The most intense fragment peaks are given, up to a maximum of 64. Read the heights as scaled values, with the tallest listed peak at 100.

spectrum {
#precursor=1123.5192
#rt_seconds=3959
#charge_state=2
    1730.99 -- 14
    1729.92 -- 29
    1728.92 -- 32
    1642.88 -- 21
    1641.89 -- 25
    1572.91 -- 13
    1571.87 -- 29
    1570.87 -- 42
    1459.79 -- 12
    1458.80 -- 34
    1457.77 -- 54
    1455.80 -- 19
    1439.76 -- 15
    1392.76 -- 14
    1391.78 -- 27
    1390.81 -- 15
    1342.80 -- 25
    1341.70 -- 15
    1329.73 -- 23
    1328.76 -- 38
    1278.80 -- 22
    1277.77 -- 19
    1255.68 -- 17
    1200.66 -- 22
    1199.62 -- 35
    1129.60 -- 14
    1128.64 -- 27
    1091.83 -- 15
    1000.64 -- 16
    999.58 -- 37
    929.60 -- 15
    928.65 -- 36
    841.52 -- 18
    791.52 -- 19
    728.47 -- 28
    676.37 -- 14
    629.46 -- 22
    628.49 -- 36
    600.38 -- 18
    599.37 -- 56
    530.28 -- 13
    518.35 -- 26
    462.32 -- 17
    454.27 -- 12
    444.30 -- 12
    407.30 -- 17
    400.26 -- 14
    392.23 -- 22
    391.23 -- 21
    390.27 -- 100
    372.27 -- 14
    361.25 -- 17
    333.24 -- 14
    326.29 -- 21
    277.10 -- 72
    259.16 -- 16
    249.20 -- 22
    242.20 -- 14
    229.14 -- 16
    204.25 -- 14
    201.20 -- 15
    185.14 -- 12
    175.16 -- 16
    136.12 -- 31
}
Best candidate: M[Oxidation]ELQSALEEAEASLEHEEGK
Confidence: firm, 99%
Mods: oxidation on M1
Calculated mass: 2245.0056 Da
Mass error: +8.1 ppm
Intensity explained: 66%
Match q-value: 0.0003
From protein: Myosin-7 (MYH7, P12883)
Protein positions: 1538-1557
Observed mass: 2245.024 Da
Order not shown by the fragments: M1-E2, G19-K20
Peak labels:
- b3, 390.27
- b2, 277.10
- y5, 599.37
- y13, 1457.77
- y14, 1570.87
- y12, 1328.76
- y9, 999.58
- y8, 928.65
- y11, 1199.62
- y13 isotope, 1458.80
- y16, 1728.92
- y14 isotope, 1571.87
- y16 isotope, 1729.92
- y6, 728.47
- y10, 1128.64
- b4, 518.35
- y15, 1641.89
- y12 isotope, 1329.73
- a2, 249.20
- y11 isotope, 1200.66
- b3 isotope, 391.23
- y15 isotope, 1642.88
- y5 isotope, 600.38
- y7, 841.52
- y4, 462.32
- y9 isotope, 1000.64
- b2-H2O, 259.16
- y13-H2O, 1439.76
- y8 isotope, 929.60
- b3-H2O, 372.27
- b6, 676.37
- y2, 204.25
- y10 isotope, 1129.60
- y3, 333.24
- y4-H2O, 444.30

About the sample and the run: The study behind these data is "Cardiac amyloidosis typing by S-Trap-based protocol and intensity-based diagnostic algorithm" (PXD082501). Sample organism: Homo sapiens. Experimental condition: material: endomyocardial biopsy, amyloid-rich microdissected area; clinical group: cardiac amyloidosis; extract: S-Trap tryptic digest. Proteins were proteolysed with trypsin. Acquired on Orbitrap Fusion with HCD. Fragment m/z values are accurate only to about 0.5.